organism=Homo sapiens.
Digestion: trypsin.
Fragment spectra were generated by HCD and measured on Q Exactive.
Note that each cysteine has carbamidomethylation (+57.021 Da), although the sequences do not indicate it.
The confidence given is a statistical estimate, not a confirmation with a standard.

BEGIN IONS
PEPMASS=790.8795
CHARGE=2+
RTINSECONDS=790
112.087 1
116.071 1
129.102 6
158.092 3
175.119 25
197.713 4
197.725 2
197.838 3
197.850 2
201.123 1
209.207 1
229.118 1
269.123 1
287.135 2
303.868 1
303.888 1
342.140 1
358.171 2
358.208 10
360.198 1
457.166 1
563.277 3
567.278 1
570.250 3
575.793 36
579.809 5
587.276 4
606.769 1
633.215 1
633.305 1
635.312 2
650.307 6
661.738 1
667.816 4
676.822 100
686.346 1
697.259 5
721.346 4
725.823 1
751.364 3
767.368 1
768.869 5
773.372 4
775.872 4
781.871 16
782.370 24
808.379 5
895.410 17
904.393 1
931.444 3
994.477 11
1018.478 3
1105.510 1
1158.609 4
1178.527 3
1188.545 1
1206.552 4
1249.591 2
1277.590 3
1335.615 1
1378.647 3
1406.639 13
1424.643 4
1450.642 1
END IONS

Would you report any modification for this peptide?
No, none to report.

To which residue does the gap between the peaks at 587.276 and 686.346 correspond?
The distance between the peaks is 99.070, which fits the residue mass of valine (V), 99.068.

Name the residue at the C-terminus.
Residue: arginine (R).

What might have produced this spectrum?
1. LDSDRVSSASSTAER (firm)

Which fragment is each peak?
676.822 (y13^2) | 575.793 (y11^2) | 175.119 (y1) | 782.370 (p-NH3^2) | 895.410 (y9) | 781.871 (p-H2O^2) | 1406.639 (b14) | 994.477 (y10) | 650.307 (y6) | 808.379 (y8) | 587.276 (b5) | 667.816 (y13-H2O^2) | 773.372 (b7) | 1206.552 (b12) | 721.346 (y7) | 1378.647 (a14) | 931.444 (b9) | 1277.590 (b13) | 1018.478 (b10) | 563.277 (y5) | 158.092 (y1-NH3) | 570.250 (b5-NH3) | 1249.591 (a13) | 358.171 (y3-NH3) | 287.135 (y2-NH3) | 229.118 (b2) | 201.123 (a2) | 1335.615 (y13-NH3) | 633.305 (y12^2) | 686.346 (b6) | 1450.642 (y14-NH3) | 725.823 (y14-NH3^2) | 567.278 (y11-NH3^2) | 112.087 (imm(R-NH3)) | 1188.545 (b12-H2O) | 1105.510 (b11)

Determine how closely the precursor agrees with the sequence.
The theoretical value, m/z 790.8792, yields a relative error of +0.4 ppm.

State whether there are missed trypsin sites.
1, after R5.